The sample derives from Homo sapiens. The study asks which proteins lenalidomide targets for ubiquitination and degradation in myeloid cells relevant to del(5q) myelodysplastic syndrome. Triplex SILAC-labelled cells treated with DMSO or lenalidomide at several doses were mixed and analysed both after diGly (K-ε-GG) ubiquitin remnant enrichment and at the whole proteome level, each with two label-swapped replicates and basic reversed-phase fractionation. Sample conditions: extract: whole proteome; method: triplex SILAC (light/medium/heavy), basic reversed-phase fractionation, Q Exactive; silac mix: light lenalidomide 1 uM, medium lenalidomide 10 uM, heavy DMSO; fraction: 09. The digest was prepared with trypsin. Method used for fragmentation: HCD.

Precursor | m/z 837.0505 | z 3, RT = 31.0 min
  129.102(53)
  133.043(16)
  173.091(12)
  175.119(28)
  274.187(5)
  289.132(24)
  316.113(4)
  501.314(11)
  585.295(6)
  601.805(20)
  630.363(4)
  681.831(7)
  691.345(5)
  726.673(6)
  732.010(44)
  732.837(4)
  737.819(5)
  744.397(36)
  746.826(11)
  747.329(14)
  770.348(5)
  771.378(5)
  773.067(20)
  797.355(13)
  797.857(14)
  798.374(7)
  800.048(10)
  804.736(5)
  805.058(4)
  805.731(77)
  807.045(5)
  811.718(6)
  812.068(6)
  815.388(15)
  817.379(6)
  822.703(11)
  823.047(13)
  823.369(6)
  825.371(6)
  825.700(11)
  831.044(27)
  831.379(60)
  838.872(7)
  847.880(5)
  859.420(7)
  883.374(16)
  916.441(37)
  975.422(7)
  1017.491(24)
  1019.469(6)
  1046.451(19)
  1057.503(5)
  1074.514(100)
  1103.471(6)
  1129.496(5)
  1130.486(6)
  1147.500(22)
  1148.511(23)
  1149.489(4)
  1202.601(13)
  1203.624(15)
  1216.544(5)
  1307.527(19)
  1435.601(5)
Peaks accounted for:
- 175.119: y1
- 274.187: y2
- 501.314: y4
- 630.363: y5
- 744.397: y6
- 859.420: y7
- 916.441: y8
- 1017.491: y9
- 1074.514: y10
- 1202.601: y11
- 601.805: y11^2
- 681.831: y12^2
- 847.880: y15^2
- 732.010: y19^3
- 316.113: b3
- 585.295: b5
- 815.388: b7
- 975.422: b8
- 1046.451: b9
- 1147.500: b10
- 1307.527: b11
- 746.826: b13^2
- 797.355: b14^2
- 883.374: b16^2
- 1057.503: y10-17
- 838.872: y15-18^2
- 1129.496: b10-18
- 1130.486: b10-17
- 737.819: b13-18^2
- 173.091: a2
- 831.044: precursor-18^3
- 831.379: precursor-17^3
- 289.132: internal C(cam)K
- 133.043: Imm-C(cam)
- 747.329: b13^2 isotope
- 797.857: b14^2 isotope
- 1148.511: b10 isotope
Proposed peptide: AEDLRTEC(cam)ATC(cam)KGTGDNENLVR [confident]
Chemical formula: C98H165N33O40S2
Calculated monoisotopic mass: 2508.1333 Da
Error: -1.4 ppm
Cleavages seen: 16 of 21
Protein: PHD finger protein 14 (PHF14, O94880)
Taxon: Homo sapiens
Measured neutral mass: 2508.130 Da